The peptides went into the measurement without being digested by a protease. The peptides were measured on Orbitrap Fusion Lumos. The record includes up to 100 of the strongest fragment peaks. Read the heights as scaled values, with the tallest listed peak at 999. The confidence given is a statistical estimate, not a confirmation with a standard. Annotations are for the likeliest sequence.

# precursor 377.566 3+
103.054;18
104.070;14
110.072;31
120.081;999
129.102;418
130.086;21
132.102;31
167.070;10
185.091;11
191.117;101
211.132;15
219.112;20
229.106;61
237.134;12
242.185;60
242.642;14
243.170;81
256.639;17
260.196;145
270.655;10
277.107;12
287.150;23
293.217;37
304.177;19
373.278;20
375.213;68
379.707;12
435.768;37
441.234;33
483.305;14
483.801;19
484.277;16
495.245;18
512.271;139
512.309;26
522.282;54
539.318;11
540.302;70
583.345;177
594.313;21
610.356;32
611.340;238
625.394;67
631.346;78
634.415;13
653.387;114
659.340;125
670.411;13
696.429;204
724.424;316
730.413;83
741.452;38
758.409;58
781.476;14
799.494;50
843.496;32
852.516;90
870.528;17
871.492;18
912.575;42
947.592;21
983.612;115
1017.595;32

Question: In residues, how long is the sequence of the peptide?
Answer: It contains 9 residues.

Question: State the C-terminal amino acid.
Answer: L/I = leucine or isoleucine.

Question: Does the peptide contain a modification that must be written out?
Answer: No.

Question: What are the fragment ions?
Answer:
110.07: Imm-H
120.08: Imm-F
132.10: y1
191.12: a2
219.11: b2
242.19: y2-H2O
243.17: y2-NH3
260.20: y2
373.28: y3
375.21: internal AFR
379.71: b6^2
441.23: internal FRH
483.80: y8-NH3^2
512.27: internal AFRH
522.28: b4
540.30: internal FRHV
631.35: a5
659.34: b5
730.41: a6
758.41: b6
843.50: a7
871.49: b7
912.58: y7
983.61: y8

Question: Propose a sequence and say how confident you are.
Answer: FAFRHVLKL
Reliability: almost certain

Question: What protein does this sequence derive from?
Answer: Integrin beta-2 (ITGB2, P05107, Homo sapiens), residues 202 to 210.

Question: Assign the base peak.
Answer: That peak, m/z 120.081, is Imm-F: the immonium ion of phenylalanine.